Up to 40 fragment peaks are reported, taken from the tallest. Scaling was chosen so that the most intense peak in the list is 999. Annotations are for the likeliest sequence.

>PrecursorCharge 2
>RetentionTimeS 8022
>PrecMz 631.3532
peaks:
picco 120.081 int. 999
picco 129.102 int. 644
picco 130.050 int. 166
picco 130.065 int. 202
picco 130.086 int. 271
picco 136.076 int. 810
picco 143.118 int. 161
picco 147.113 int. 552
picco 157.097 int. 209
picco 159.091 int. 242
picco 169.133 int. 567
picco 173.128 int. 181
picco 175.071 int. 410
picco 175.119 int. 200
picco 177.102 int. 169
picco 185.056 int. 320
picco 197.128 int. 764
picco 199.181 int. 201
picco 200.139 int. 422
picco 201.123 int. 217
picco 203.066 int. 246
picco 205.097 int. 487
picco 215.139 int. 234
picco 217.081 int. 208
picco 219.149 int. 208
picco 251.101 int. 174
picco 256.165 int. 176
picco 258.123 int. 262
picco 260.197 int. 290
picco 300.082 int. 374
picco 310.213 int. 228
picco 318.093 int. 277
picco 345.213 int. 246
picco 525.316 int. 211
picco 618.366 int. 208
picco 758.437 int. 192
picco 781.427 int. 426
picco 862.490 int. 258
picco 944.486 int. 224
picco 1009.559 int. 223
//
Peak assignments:
y1 +K	147.113
y3 +PT	345.213
y8	758.437
b2 +WA	258.123
y1-H2O	129.102
y1-NH3	130.086
Imm-F	120.081
Imm-W	159.091
ID: WAFVLASAAPTK
P(correct): 0.70
Other candidates: KRM[Oxidation]EIQEAIK [0.05]
Measured neutral mass: 1260.692 Da
Probably mixed in: DSDYYNMLLK [z=2] - b2 203.066, y2 260.197, b3 318.093, y5 618.366, y6 781.427, y7 944.486

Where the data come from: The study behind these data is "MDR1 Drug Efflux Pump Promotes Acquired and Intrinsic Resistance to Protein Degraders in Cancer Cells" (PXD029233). The sample is from Homo sapiens. Sample conditions: strain: SUM159; material: cancer cells; resistance: MZ1-resistant; extract: total proteome. Protein digestion was performed with trypsin. Fragmentation method: HCD.